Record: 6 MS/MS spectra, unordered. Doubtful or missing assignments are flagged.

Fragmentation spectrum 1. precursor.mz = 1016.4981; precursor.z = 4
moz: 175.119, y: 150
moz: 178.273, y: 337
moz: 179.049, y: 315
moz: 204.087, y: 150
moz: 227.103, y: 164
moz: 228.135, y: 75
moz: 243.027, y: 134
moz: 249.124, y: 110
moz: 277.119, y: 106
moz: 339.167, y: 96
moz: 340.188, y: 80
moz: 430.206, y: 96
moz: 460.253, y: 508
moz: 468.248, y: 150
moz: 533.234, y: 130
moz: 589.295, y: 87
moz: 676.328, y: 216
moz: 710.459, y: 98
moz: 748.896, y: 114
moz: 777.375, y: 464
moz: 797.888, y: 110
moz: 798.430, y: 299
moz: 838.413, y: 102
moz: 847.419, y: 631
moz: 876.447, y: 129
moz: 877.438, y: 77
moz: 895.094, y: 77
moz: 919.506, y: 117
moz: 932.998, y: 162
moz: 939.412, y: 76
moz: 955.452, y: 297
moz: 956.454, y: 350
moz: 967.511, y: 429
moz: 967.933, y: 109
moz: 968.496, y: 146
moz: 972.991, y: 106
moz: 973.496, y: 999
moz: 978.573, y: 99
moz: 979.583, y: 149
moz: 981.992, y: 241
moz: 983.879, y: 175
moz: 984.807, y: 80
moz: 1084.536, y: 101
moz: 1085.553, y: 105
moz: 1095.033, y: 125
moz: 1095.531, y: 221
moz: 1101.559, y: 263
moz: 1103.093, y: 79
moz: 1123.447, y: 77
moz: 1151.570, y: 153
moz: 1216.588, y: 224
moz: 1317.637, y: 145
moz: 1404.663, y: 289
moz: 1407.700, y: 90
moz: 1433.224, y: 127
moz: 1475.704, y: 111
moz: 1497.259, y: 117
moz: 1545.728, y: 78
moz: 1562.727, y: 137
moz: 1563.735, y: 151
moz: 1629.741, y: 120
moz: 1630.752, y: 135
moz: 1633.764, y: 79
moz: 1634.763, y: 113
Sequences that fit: {"GRTDRS[Phospho]SVKTPETVVPTAPELQASASTDQPVTSEPTSR": 0.35, "GRTDRSS[Phospho]VKTPETVVPTAPELQASASTDQPVTSEPTSR": 0.30, "GRTDRSSVKT[Phospho]PETVVPTAPELQASASTDQPVTSEPTSR": 0.25}
Precursor neutral mass: 4061.963 Da
Annotation for the first candidate:
moz: 175.119, y: 150, ion: y1+
moz: 178.273, y: 337, ion: none
moz: 179.049, y: 315, ion: none
moz: 204.087, y: 150, ion: none
moz: 227.103, y: 164, ion: int. PE
moz: 228.135, y: 75, ion: none
moz: 243.027, y: 134, ion: none
moz: 249.124, y: 110, ion: none
moz: 277.119, y: 106, ion: none
moz: 339.167, y: 96, ion: none
moz: 340.188, y: 80, ion: int. PEL
moz: 430.206, y: 96, ion: b4+
moz: 460.253, y: 508, ion: y4+
moz: 468.248, y: 150, ion: int. PELQ
moz: 533.234, y: 130, ion: none
moz: 589.295, y: 87, ion: y5+
moz: 676.328, y: 216, ion: y6+
moz: 710.459, y: 98, ion: none
moz: 748.896, y: 114, ion: b14-H3PO4++
moz: 777.375, y: 464, ion: y7+
moz: 797.888, y: 110, ion: b14++
moz: 798.430, y: 299, ion: b15-H3PO4++
moz: 838.413, y: 102, ion: b15-H2O++
moz: 847.419, y: 631, ion: b15++
moz: 876.447, y: 129, ion: y8+
moz: 877.438, y: 77, ion: y8+ 13C
moz: 895.094, y: 77, ion: none
moz: 919.506, y: 117, ion: none
moz: 932.998, y: 162, ion: b18-H3PO4++
moz: 939.412, y: 76, ion: b8+
moz: 955.452, y: 297, ion: none
moz: 956.454, y: 350, ion: none
moz: 967.511, y: 429, ion: none
moz: 967.933, y: 109, ion: none
moz: 968.496, y: 146, ion: none
moz: 972.991, y: 106, ion: b18-H2O++
moz: 973.496, y: 999, ion: y9+
moz: 978.573, y: 99, ion: none
moz: 979.583, y: 149, ion: none
moz: 981.992, y: 241, ion: b18++
moz: 983.879, y: 175, ion: none
moz: 984.807, y: 80, ion: none
moz: 1084.536, y: 101, ion: y10-NH3+
moz: 1085.553, y: 105, ion: y10-NH3+ 13C
moz: 1095.033, y: 125, ion: b20++
moz: 1095.531, y: 221, ion: b20++ 13C
moz: 1101.559, y: 263, ion: y10+
moz: 1103.093, y: 79, ion: none
moz: 1123.447, y: 77, ion: none
moz: 1151.570, y: 153, ion: b21++
moz: 1216.588, y: 224, ion: y11+
moz: 1317.637, y: 145, ion: y12+
moz: 1404.663, y: 289, ion: y13+
moz: 1407.700, y: 90, ion: none
moz: 1433.224, y: 127, ion: none
moz: 1475.704, y: 111, ion: y14+
moz: 1497.259, y: 117, ion: none
moz: 1545.728, y: 78, ion: b29++
moz: 1562.727, y: 137, ion: y15+
moz: 1563.735, y: 151, ion: y15+ 13C
moz: 1629.741, y: 120, ion: none
moz: 1630.752, y: 135, ion: none
moz: 1633.764, y: 79, ion: y16+
moz: 1634.763, y: 113, ion: y16+ 13C

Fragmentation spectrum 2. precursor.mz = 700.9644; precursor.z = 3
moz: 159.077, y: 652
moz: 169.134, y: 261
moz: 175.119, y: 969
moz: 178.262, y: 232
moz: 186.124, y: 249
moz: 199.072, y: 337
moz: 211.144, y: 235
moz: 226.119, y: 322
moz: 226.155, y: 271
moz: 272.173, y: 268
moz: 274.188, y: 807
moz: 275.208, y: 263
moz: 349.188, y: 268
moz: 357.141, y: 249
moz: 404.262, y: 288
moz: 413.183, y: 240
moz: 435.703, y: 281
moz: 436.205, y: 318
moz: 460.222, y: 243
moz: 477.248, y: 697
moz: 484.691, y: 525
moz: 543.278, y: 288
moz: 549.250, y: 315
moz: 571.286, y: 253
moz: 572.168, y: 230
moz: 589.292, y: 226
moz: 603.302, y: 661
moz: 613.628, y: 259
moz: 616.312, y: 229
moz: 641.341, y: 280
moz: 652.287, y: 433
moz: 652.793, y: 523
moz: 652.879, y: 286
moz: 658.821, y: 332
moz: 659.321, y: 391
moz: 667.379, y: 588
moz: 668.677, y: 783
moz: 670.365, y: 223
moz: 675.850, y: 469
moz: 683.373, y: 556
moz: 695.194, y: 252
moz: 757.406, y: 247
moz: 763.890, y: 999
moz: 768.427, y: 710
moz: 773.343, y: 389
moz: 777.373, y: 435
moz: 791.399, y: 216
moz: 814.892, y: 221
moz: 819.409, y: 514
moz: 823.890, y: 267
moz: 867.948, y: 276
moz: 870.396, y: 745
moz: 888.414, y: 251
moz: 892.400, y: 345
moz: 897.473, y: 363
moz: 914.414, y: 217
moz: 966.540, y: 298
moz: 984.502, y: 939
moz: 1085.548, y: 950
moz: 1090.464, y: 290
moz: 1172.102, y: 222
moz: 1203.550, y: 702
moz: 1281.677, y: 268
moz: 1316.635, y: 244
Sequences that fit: {"SAES[Phospho]PTS[Phospho]PVTSETGSTFKK": 0.95}
Theoretical neutral mass: 2099.8701 Da
Precursor neutral mass: 2099.871 Da
Annotation:
moz: 159.077, y: 652, ion: b2+
moz: 169.134, y: 261, ion: none
moz: 175.119, y: 969, ion: none
moz: 178.262, y: 232, ion: none
moz: 186.124, y: 249, ion: none
moz: 199.072, y: 337, ion: none
moz: 211.144, y: 235, ion: none
moz: 226.119, y: 322, ion: none
moz: 226.155, y: 271, ion: none
moz: 272.173, y: 268, ion: none
moz: 274.188, y: 807, ion: none
moz: 275.208, y: 263, ion: y2+
moz: 349.188, y: 268, ion: none
moz: 357.141, y: 249, ion: b4-H3PO4+
moz: 404.262, y: 288, ion: y3-H2O+
moz: 413.183, y: 240, ion: none
moz: 435.703, y: 281, ion: none
moz: 436.205, y: 318, ion: none
moz: 460.222, y: 243, ion: none
moz: 477.248, y: 697, ion: none
moz: 484.691, y: 525, ion: none
moz: 543.278, y: 288, ion: y10++
moz: 549.250, y: 315, ion: none
moz: 571.286, y: 253, ion: none
moz: 572.168, y: 230, ion: none
moz: 589.292, y: 226, ion: none
moz: 603.302, y: 661, ion: none
moz: 613.628, y: 259, ion: none
moz: 616.312, y: 229, ion: none
moz: 641.341, y: 280, ion: y12++
moz: 652.287, y: 433, ion: none
moz: 652.793, y: 523, ion: none
moz: 652.879, y: 286, ion: none
moz: 658.821, y: 332, ion: none
moz: 659.321, y: 391, ion: none
moz: 667.379, y: 588, ion: y6+
moz: 668.677, y: 783, ion: none
moz: 670.365, y: 223, ion: none
moz: 675.850, y: 469, ion: y13-H3PO4++
moz: 683.373, y: 556, ion: none
moz: 695.194, y: 252, ion: none
moz: 757.406, y: 247, ion: none
moz: 763.890, y: 999, ion: none
moz: 768.427, y: 710, ion: y7+
moz: 773.343, y: 389, ion: none
moz: 777.373, y: 435, ion: none
moz: 791.399, y: 216, ion: none
moz: 814.892, y: 221, ion: none
moz: 819.409, y: 514, ion: none
moz: 823.890, y: 267, ion: y15++
moz: 867.948, y: 276, ion: none
moz: 870.396, y: 745, ion: none
moz: 888.414, y: 251, ion: none
moz: 892.400, y: 345, ion: none
moz: 897.473, y: 363, ion: y8+
moz: 914.414, y: 217, ion: none
moz: 966.540, y: 298, ion: none
moz: 984.502, y: 939, ion: y9+
moz: 1085.548, y: 950, ion: y10+
moz: 1090.464, y: 290, ion: none
moz: 1172.102, y: 222, ion: none
moz: 1203.550, y: 702, ion: none
moz: 1281.677, y: 268, ion: y12+
moz: 1316.635, y: 244, ion: none

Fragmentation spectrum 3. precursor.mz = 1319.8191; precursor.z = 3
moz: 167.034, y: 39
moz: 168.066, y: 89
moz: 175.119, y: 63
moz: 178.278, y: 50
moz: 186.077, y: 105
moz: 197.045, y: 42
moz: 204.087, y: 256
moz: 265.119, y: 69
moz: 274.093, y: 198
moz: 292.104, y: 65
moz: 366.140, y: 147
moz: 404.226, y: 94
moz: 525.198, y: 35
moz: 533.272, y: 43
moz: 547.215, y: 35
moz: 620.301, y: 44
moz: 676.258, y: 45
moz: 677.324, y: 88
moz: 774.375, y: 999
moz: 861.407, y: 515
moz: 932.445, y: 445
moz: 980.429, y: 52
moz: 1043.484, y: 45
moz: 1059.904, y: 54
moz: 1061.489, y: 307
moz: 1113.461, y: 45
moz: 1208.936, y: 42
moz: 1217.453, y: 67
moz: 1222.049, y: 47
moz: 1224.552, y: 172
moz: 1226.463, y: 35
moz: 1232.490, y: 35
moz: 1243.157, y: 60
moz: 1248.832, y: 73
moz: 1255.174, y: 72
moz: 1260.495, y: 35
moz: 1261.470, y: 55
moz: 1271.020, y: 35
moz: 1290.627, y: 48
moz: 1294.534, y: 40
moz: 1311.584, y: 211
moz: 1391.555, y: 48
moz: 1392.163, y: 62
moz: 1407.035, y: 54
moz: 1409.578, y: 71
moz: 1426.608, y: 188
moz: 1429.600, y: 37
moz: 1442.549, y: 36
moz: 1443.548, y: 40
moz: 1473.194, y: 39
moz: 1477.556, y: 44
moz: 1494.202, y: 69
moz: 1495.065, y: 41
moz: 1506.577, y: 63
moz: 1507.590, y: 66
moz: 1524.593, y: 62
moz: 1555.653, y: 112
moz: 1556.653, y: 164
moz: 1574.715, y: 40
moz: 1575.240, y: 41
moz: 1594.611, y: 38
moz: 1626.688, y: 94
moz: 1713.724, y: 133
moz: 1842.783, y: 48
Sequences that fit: {"EYGSQEGKHDYDDS[Phospho]S[Phospho]EEQSAEDSYEASPGSETQR": 0.70, "EYGS[Phospho]QEGKHDYDDS[Phospho]SEEQSAEDSYEASPGSETQR": 0.10, "EYGS[Phospho]QEGKHDYDDSS[Phospho]EEQSAEDSYEASPGSETQR": 0.05, "EYGSQEGKHDYDDSS[Phospho]EEQS[Phospho]AEDSYEASPGSETQR": 0.05}
Precursor neutral mass: 3956.435 Da
Annotation for the first candidate:
moz: 167.034, y: 39, ion: none
moz: 168.066, y: 89, ion: none
moz: 175.119, y: 63, ion: y1+
moz: 178.278, y: 50, ion: none
moz: 186.077, y: 105, ion: none
moz: 197.045, y: 42, ion: none
moz: 204.087, y: 256, ion: none
moz: 265.119, y: 69, ion: a2+
moz: 274.093, y: 198, ion: none
moz: 292.104, y: 65, ion: none
moz: 366.140, y: 147, ion: none
moz: 404.226, y: 94, ion: y3+
moz: 525.198, y: 35, ion: none
moz: 533.272, y: 43, ion: y4+
moz: 547.215, y: 35, ion: b5-H2O+
moz: 620.301, y: 44, ion: y5+
moz: 676.258, y: 45, ion: b6-H2O+
moz: 677.324, y: 88, ion: y6+
moz: 774.375, y: 999, ion: y7+
moz: 861.407, y: 515, ion: y8+
moz: 932.445, y: 445, ion: y9+
moz: 980.429, y: 52, ion: none
moz: 1043.484, y: 45, ion: y10-H2O+
moz: 1059.904, y: 54, ion: none
moz: 1061.489, y: 307, ion: y10+
moz: 1113.461, y: 45, ion: b10-H2O+
moz: 1208.936, y: 42, ion: none
moz: 1217.453, y: 67, ion: none
moz: 1222.049, y: 47, ion: none
moz: 1224.552, y: 172, ion: y11+
moz: 1226.463, y: 35, ion: none
moz: 1232.490, y: 35, ion: none
moz: 1243.157, y: 60, ion: none
moz: 1248.832, y: 73, ion: none
moz: 1255.174, y: 72, ion: none
moz: 1260.495, y: 35, ion: none
moz: 1261.470, y: 55, ion: none
moz: 1271.020, y: 35, ion: none
moz: 1290.627, y: 48, ion: none
moz: 1294.534, y: 40, ion: b11+
moz: 1311.584, y: 211, ion: y12+
moz: 1391.555, y: 48, ion: b12-H2O+
moz: 1392.163, y: 62, ion: none
moz: 1407.035, y: 54, ion: none
moz: 1409.578, y: 71, ion: none
moz: 1426.608, y: 188, ion: y13+
moz: 1429.600, y: 37, ion: none
moz: 1442.549, y: 36, ion: none
moz: 1443.548, y: 40, ion: none
moz: 1473.194, y: 39, ion: none
moz: 1477.556, y: 44, ion: none
moz: 1494.202, y: 69, ion: none
moz: 1495.065, y: 41, ion: none
moz: 1506.577, y: 63, ion: b13-H2O+
moz: 1507.590, y: 66, ion: b13-H2O+ 13C
moz: 1524.593, y: 62, ion: b13+
moz: 1555.653, y: 112, ion: y14+
moz: 1556.653, y: 164, ion: y14+ 13C
moz: 1574.715, y: 40, ion: none
moz: 1575.240, y: 41, ion: none
moz: 1594.611, y: 38, ion: none
moz: 1626.688, y: 94, ion: y15+
moz: 1713.724, y: 133, ion: y16+
moz: 1842.783, y: 48, ion: none

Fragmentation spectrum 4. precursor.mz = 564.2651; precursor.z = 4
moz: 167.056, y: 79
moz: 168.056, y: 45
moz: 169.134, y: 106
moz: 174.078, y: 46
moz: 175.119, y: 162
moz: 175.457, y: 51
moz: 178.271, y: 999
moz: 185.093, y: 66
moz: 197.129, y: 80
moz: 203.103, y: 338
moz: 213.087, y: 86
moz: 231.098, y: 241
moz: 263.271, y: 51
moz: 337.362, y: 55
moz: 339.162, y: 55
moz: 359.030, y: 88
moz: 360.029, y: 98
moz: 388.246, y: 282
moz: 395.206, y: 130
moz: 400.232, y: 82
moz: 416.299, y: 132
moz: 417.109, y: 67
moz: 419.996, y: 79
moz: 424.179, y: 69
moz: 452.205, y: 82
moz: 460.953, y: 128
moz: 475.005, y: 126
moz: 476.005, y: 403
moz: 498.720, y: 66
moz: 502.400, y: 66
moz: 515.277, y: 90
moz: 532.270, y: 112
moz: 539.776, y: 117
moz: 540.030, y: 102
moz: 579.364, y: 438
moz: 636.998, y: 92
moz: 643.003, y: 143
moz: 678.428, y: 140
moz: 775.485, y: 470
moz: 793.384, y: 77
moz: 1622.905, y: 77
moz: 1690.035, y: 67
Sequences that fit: unknown
Precursor neutral mass: 2253.031 Da

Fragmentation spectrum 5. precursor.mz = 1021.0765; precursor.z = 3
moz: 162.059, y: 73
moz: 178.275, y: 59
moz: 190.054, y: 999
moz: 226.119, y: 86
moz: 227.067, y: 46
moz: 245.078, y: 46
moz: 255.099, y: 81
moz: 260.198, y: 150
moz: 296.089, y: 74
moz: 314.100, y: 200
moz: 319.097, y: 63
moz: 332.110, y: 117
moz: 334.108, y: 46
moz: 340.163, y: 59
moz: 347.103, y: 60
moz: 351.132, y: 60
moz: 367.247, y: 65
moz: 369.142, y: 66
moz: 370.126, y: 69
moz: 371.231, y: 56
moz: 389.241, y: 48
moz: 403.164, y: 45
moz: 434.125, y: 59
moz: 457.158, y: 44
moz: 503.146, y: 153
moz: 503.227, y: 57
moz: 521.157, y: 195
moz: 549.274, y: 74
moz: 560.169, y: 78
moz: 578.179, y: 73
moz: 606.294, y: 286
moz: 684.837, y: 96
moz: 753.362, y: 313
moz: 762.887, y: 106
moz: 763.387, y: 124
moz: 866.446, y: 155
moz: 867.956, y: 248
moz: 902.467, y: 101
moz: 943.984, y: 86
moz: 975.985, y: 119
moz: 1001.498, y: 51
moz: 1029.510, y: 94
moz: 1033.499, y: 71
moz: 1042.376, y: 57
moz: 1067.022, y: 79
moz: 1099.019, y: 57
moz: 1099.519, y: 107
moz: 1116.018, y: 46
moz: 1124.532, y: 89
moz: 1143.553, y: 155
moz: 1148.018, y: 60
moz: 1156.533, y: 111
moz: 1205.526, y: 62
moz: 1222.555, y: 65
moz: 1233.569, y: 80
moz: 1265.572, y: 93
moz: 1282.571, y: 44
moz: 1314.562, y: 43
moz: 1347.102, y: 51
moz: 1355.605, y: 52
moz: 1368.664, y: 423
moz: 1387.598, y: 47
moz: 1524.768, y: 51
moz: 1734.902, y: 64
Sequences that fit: {"[Acetyl]-M[Oxidation]EDSMDMDM[Oxidation]S[Phospho]PLRPQNYLFGC[Carbamidomethyl]ELK": 0.95}
Theoretical neutral mass: 3060.2085 Da
Precursor neutral mass: 3060.208 Da
Annotation:
moz: 162.059, y: 73, ion: a1+
moz: 178.275, y: 59, ion: none
moz: 190.054, y: 999, ion: b1+
moz: 226.119, y: 86, ion: int. PQ
moz: 227.067, y: 46, ion: int. ED-H2O
moz: 245.078, y: 46, ion: int. ED
moz: 255.099, y: 81, ion: b2-CH4SO+
moz: 260.198, y: 150, ion: y2+
moz: 296.089, y: 74, ion: none
moz: 314.100, y: 200, ion: int. EDS-H2O
moz: 319.097, y: 63, ion: b2+
moz: 332.110, y: 117, ion: int. EDS
moz: 334.108, y: 46, ion: int. DSM
moz: 340.163, y: 59, ion: int. PQN
moz: 347.103, y: 60, ion: int. GC[Carbamidomethyl]E
moz: 351.132, y: 60, ion: none
moz: 367.247, y: 65, ion: int. PLR
moz: 369.142, y: 66, ion: none
moz: 370.126, y: 69, ion: b3-CH4SO+
moz: 371.231, y: 56, ion: y3-H2O+
moz: 389.241, y: 48, ion: y3+
moz: 403.164, y: 45, ion: int. C[Carbamidomethyl]EL
moz: 434.125, y: 59, ion: b3+
moz: 457.158, y: 44, ion: b4-CH4SO+
moz: 503.146, y: 153, ion: b4-H2O+
moz: 503.227, y: 57, ion: int. PQNY
moz: 521.157, y: 195, ion: b4+
moz: 549.274, y: 74, ion: y4+
moz: 560.169, y: 78, ion: none
moz: 578.179, y: 73, ion: none
moz: 606.294, y: 286, ion: y5+
moz: 684.837, y: 96, ion: y11++
moz: 753.362, y: 313, ion: y6+
moz: 762.887, y: 106, ion: y12++
moz: 763.387, y: 124, ion: int. PQNYLF
moz: 866.446, y: 155, ion: y7+
moz: 867.956, y: 248, ion: y14++
moz: 902.467, y: 101, ion: y15-H3PO4++
moz: 943.984, y: 86, ion: none
moz: 975.985, y: 119, ion: y16-H3PO4++
moz: 1001.498, y: 51, ion: none
moz: 1029.510, y: 94, ion: y8+
moz: 1033.499, y: 71, ion: y17-H3PO4++
moz: 1042.376, y: 57, ion: none
moz: 1067.022, y: 79, ion: none
moz: 1099.019, y: 57, ion: y18-H3PO4++
moz: 1099.519, y: 107, ion: y18-H3PO4++ 13C
moz: 1116.018, y: 46, ion: y18-CH4SO++
moz: 1124.532, y: 89, ion: none
moz: 1143.553, y: 155, ion: y9+
moz: 1148.018, y: 60, ion: y18++
moz: 1156.533, y: 111, ion: y19-H3PO4++
moz: 1205.526, y: 62, ion: y19++
moz: 1222.555, y: 65, ion: none
moz: 1233.569, y: 80, ion: none
moz: 1265.572, y: 93, ion: y21-H3PO4++
moz: 1282.571, y: 44, ion: y21-CH4SO++
moz: 1314.562, y: 43, ion: y21++
moz: 1347.102, y: 51, ion: none
moz: 1355.605, y: 52, ion: none
moz: 1368.664, y: 423, ion: y11+
moz: 1387.598, y: 47, ion: y23-H3PO4++
moz: 1524.768, y: 51, ion: y12+
moz: 1734.902, y: 64, ion: y14+

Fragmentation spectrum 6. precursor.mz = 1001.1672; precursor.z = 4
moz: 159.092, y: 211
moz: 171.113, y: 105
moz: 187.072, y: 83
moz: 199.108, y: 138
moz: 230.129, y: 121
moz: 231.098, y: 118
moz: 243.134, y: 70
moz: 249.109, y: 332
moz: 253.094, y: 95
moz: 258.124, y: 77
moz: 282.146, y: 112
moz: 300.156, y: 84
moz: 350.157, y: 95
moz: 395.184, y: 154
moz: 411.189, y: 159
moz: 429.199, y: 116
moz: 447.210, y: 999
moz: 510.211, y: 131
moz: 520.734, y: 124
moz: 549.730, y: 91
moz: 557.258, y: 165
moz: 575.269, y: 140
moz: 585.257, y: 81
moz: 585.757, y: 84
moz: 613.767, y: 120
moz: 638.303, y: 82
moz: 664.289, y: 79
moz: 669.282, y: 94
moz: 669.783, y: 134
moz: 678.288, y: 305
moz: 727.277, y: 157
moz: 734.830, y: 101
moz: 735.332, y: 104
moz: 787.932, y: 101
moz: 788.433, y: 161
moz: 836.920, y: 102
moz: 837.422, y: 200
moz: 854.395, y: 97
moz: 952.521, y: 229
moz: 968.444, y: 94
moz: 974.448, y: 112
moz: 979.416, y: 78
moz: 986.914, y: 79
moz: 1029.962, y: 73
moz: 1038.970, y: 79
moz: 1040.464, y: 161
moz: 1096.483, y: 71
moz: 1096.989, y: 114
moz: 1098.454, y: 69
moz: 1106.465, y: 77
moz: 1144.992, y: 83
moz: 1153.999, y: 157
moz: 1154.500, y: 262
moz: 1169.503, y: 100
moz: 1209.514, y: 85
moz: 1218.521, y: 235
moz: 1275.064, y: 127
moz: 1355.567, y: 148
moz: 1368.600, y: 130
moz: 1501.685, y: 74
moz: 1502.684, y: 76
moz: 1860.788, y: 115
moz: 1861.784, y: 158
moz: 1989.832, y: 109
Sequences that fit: {"WAHDKFS[Phospho]GEEGEIEDDESGTENREEKDNIQPTTE": 0.98}
Theoretical neutral mass: 4000.6396 Da
Precursor neutral mass: 4000.640 Da
Annotation:
moz: 159.092, y: 211, ion: Imm-W
moz: 171.113, y: 105, ion: int. PT-CO
moz: 187.072, y: 83, ion: int. GE
moz: 199.108, y: 138, ion: int. PT
moz: 230.129, y: 121, ion: a2+
moz: 231.098, y: 118, ion: y2-H2O+
moz: 243.134, y: 70, ion: int. EI
moz: 249.109, y: 332, ion: y2+
moz: 253.094, y: 95, ion: int. HD
moz: 258.124, y: 77, ion: b2+
moz: 282.146, y: 112, ion: int. GEI-H2O
moz: 300.156, y: 84, ion: int. GEI
moz: 350.157, y: 95, ion: y3+
moz: 395.184, y: 154, ion: b3+
moz: 411.189, y: 159, ion: none
moz: 429.199, y: 116, ion: y4-H2O+
moz: 447.210, y: 999, ion: y4+
moz: 510.211, y: 131, ion: b4+
moz: 520.734, y: 124, ion: b9-H3PO4++
moz: 549.730, y: 91, ion: none
moz: 557.258, y: 165, ion: y5-H2O+
moz: 575.269, y: 140, ion: y5+
moz: 585.257, y: 81, ion: b10-H3PO4++
moz: 585.757, y: 84, ion: b10-H3PO4++ 13C
moz: 613.767, y: 120, ion: b11-H3PO4++
moz: 638.303, y: 82, ion: b5+
moz: 664.289, y: 79, ion: none
moz: 669.282, y: 94, ion: none
moz: 669.783, y: 134, ion: none
moz: 678.288, y: 305, ion: b12-H3PO4++
moz: 727.277, y: 157, ion: b12++
moz: 734.830, y: 101, ion: b13-H3PO4++
moz: 735.332, y: 104, ion: b13-H3PO4++ 13C
moz: 787.932, y: 101, ion: none
moz: 788.433, y: 161, ion: none
moz: 836.920, y: 102, ion: none
moz: 837.422, y: 200, ion: none
moz: 854.395, y: 97, ion: b7-H3PO4+
moz: 952.521, y: 229, ion: none
moz: 968.444, y: 94, ion: none
moz: 974.448, y: 112, ion: y17++
moz: 979.416, y: 78, ion: none
moz: 986.914, y: 79, ion: none
moz: 1029.962, y: 73, ion: y18-H2O++
moz: 1038.970, y: 79, ion: y18++
moz: 1040.464, y: 161, ion: b9-H3PO4+
moz: 1096.483, y: 71, ion: y19++
moz: 1096.989, y: 114, ion: y19++ 13C
moz: 1098.454, y: 69, ion: none
moz: 1106.465, y: 77, ion: none
moz: 1144.992, y: 83, ion: y20-H2O++
moz: 1153.999, y: 157, ion: y20++
moz: 1154.500, y: 262, ion: y20++ 13C
moz: 1169.503, y: 100, ion: b10-H3PO4+
moz: 1209.514, y: 85, ion: y21-H2O++
moz: 1218.521, y: 235, ion: y21++
moz: 1275.064, y: 127, ion: y22++
moz: 1355.567, y: 148, ion: b12-H3PO4+
moz: 1368.600, y: 130, ion: none
moz: 1501.685, y: 74, ion: none
moz: 1502.684, y: 76, ion: none
moz: 1860.788, y: 115, ion: none
moz: 1861.784, y: 158, ion: none
moz: 1989.832, y: 109, ion: none

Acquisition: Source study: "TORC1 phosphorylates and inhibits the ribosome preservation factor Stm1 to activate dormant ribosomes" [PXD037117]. The study's record names Saccharomyces cerevisiae and Homo sapiens. MS used: Orbitrap Fusion Lumos.